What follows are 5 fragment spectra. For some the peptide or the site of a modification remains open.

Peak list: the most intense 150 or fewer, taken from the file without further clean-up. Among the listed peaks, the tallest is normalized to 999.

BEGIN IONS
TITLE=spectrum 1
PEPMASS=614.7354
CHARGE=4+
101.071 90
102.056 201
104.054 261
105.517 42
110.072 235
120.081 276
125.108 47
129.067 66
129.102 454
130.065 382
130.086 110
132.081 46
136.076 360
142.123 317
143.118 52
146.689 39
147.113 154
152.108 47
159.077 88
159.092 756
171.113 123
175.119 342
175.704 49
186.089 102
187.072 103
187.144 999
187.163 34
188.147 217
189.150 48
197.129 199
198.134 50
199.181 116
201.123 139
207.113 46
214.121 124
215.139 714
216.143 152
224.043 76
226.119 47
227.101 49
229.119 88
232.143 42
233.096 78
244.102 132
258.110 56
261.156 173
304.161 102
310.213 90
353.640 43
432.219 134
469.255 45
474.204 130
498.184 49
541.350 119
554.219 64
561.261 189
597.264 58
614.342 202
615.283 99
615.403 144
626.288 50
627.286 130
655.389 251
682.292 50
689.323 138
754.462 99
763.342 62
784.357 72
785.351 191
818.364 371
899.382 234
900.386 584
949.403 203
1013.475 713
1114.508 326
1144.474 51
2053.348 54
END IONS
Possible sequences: not identified

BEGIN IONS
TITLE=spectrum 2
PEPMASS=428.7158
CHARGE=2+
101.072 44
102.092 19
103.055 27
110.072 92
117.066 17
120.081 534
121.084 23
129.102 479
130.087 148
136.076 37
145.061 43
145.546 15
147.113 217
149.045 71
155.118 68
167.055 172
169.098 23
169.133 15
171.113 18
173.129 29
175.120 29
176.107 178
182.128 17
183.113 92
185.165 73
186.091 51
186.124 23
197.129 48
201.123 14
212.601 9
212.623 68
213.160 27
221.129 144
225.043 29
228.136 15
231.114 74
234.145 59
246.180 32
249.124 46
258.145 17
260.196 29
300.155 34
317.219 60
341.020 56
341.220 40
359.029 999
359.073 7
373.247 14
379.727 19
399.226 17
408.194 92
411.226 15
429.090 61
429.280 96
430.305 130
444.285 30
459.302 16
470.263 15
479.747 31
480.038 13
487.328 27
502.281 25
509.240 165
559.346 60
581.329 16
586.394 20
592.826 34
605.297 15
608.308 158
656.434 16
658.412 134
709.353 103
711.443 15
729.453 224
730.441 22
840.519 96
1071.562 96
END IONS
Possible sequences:
#1 FTVTC[+71.0371]SK (90%)
Peak annotations:
147.113: y(1)
234.145: y(2)
408.194: y(3)
509.240: y(4)
608.308: y(5)
709.353: y(6)
249.124: b(2)
129.102: y(1)-H2O
130.087: y(1)-NH3
231.114: b(2)-H2O
221.129: a(2)
120.081: F immonium
121.084: F immonium isotope

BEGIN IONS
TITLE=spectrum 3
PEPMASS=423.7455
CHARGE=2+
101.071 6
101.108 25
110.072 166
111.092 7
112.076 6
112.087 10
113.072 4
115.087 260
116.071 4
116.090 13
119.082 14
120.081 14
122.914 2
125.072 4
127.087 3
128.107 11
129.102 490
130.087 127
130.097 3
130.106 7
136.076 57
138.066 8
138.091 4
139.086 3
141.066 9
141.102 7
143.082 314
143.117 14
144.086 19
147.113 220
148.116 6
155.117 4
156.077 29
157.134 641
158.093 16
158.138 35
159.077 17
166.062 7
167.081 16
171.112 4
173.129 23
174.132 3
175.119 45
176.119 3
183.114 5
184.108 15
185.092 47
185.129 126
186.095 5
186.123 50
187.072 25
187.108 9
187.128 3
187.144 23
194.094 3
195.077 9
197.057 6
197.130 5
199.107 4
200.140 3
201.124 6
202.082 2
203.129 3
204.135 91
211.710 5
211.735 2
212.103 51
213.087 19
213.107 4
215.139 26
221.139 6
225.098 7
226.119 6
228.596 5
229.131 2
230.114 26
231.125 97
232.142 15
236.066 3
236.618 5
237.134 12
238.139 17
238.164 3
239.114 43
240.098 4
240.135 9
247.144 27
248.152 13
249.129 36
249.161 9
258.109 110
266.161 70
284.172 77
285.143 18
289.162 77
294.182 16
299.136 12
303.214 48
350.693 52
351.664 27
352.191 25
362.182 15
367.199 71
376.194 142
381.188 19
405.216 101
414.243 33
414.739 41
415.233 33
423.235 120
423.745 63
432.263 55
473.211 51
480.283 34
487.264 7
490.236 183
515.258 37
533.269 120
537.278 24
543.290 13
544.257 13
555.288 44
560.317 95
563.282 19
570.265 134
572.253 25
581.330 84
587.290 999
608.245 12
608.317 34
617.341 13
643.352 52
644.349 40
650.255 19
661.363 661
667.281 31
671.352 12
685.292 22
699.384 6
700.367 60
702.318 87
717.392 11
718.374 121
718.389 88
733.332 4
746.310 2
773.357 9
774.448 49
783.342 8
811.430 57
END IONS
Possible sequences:
#1 KHTLYGK (70%)
Peak annotations:
147.113: y(1)
204.135: y(2)
367.199: y(3)
480.283: y(4)
581.330: y(5)
718.389: y(6)
266.161: b(2)
643.352: b(5)
350.693: b(6)++
129.102: y(1)-H2O
130.087: y(1)-NH3
186.123: y(2)-H2O
187.108: y(2)-NH3
248.152: b(2)-H2O
101.108: a(1)
238.164: a(2)
414.739: precursor-H2O++
415.233: precursor-NH3++
423.745: precursor++
110.072: H immonium
136.076: Y immonium
130.106: y(1)-H2O isotope
148.116: y(1) isotope
187.128: y(2)-H2O isotope

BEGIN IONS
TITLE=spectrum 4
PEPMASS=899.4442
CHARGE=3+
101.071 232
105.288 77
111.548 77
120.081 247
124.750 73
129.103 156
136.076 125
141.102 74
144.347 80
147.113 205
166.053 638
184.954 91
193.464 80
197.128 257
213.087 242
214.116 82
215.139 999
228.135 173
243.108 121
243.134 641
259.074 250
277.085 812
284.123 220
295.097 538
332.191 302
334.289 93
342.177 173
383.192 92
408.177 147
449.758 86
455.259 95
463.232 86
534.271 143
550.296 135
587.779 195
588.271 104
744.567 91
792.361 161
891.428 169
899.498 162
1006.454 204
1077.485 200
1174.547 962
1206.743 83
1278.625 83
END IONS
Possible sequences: unknown

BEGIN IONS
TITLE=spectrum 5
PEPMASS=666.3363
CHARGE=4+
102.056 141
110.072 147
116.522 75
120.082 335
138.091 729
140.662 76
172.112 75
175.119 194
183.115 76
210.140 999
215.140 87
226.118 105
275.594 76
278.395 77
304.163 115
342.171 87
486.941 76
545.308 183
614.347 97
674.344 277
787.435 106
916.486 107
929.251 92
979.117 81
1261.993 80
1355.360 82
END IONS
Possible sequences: not identified

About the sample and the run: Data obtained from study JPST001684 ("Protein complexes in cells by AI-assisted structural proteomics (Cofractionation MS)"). The sample was obtained from Bacillus subtilis subsp. subtilis str. 168. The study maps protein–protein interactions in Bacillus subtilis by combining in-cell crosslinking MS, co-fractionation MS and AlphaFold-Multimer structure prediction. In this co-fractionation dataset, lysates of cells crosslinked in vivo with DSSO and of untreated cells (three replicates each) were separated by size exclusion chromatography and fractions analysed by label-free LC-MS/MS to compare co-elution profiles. Enzymatic digestion was performed using trypsin. The mass spectrometer used for acquisition was Q Exactive.